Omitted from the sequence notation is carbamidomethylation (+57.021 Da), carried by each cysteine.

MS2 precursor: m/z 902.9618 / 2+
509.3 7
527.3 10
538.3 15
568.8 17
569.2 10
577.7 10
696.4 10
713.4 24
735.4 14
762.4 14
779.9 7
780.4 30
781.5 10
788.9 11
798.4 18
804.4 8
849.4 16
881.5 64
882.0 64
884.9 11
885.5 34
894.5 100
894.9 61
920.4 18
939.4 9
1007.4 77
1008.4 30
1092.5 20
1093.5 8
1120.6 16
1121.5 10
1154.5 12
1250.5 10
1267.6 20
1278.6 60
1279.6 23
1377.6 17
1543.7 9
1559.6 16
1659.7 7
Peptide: none found
Observed mass: 1803.909 Da

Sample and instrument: Material from Acidithiobacillus caldus was analysed. Conditions of this sample: material: planktonic cells. enzyme=trypsin. Which instrument? LTQ Orbitrap Elite. Fragment tolerance: 0.5 m/z.